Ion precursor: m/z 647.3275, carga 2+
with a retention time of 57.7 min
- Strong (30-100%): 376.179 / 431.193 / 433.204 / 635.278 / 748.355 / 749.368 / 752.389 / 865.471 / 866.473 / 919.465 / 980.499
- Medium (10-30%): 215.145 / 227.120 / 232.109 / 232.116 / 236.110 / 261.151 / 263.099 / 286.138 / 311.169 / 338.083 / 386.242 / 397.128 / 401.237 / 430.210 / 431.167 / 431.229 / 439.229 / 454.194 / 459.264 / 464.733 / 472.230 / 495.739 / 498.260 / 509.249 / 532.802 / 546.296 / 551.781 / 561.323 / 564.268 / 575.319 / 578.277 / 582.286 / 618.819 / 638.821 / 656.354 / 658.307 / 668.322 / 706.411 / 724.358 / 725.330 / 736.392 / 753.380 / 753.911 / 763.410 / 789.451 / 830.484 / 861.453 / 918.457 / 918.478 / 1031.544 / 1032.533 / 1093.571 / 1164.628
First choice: FDLGIIC(+57.02)VDNK
Estimated confidence: 99%
Modifications: carbamidomethylation on C7 | Monoisotopic mass: 1292.6435 Da | Explained intensity: 29% | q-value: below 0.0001 | From protein: Endoribonuclease YbeY (YBEY, P58557) | Observed mass: 1292.640 Da
Peak identities: 748.355 y6, 635.278 y5, 433.204 b4, 376.179 y3, 546.296 b5, 918.478 b8, 261.151 y2, 861.453 y7, 638.821 parent-NH3++, 1031.544 y9, 286.138 int(DLG), 431.229 y7++, 918.457 y8, 263.099 b2

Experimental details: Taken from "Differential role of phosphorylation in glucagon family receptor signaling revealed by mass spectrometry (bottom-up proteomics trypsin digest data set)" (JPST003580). Sampled organism(s): Homo sapiens. Sample details: strain: FreeStyle 293-F; material: cells; treatment: vehicle (DMSO); time: 10 min. The digesting enzyme was trypsin.